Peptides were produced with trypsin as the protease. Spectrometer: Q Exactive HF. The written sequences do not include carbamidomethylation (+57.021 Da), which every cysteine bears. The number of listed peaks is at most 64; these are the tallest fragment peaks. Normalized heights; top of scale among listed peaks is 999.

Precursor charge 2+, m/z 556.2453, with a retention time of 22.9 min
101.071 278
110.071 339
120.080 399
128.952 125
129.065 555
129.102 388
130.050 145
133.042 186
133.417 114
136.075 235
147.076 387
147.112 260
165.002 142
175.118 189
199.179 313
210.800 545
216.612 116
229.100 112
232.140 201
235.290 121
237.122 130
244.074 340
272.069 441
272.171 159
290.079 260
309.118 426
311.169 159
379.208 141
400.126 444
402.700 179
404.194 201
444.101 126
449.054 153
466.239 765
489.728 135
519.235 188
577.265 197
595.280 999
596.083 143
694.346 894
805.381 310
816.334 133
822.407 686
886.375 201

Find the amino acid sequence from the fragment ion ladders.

Precursor at m/z 556.2453 and 2+, hence neutral mass 1110.476 Da.

y ladder, starting at 19.018 for water plus a proton, read from the C-terminus:
y1 175.118: +156.100 = R
y2 232.140: +57.022 = G
y3 379.208: +147.068 = F
y4 466.239: +87.031 = S
y5 595.280: +129.041 = E
y6 694.346: +99.066 = V
y7 822.407: +128.061 = Q
From the final y ion to the full peptide (MH+): 289.08 = a gap that fits C(+57.02) + E (order open)

Result: {289.08}QVESFGR, incomplete where a mass is shown.

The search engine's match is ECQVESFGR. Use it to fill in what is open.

EC(cam) weighs 289.073, for the gap of 289.08.
Calculated mass 1110.476 Da; observed 1110.476 Da.

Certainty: high
Matched peaks: 595.280 [y5]; 694.346 [y6]; 466.239 [y4]; 822.407 [y7]; 400.126 [b3-H2O]; 272.069 [b2-H2O]; 120.080 [F immonium]; 805.381 [y7-NH3]; 101.071 [Q immonium]; 290.079 [b2]; 232.140 [y2]; 577.265 [y5-H2O]; 175.118 [y1]; 133.042 [C(cam) immonium]; 402.700 [y7-H2O++]; 379.208 [y3]